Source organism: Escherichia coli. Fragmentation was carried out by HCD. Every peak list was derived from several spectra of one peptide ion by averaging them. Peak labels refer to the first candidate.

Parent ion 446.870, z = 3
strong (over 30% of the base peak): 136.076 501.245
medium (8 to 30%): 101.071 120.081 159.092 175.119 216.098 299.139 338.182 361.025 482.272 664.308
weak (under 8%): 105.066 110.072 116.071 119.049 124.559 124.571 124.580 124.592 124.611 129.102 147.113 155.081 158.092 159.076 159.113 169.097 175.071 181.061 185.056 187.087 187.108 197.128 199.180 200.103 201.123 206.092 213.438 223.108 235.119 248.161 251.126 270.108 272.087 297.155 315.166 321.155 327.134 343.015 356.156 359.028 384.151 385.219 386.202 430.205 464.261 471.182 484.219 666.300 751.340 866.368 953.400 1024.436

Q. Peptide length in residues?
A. 11 residues long.

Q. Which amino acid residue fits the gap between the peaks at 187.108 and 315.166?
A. The step is 128.058; glutamine (Q) has residue mass 128.059 and matches it.

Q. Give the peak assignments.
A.
* 101.071 = Q immonium
* 136.076 = Y immonium
* 158.092 = y1-17
* 159.076 = int(AS)
* 159.113 = a2
* 169.097 = b2-18
* 175.119 = y1
* 187.108 = b2
* 200.103 = int(QA)
* 216.098 = int(SQ)
* 251.126 = y3^2
* 297.155 = b3-18
* 299.139 = int(YY-28)
* 315.166 = b3
* 321.155 = y2-17
* 327.134 = int(YY)
* 338.182 = y2
* 386.202 = b4
* 484.219 = y3-17
* 501.245 = y3
* 664.308 = y4
* 751.340 = y5
* 866.368 = y6
* 953.400 = y7
* 1024.436 = y8

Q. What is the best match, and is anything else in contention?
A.
1) VSQASDSYYYR - almost certain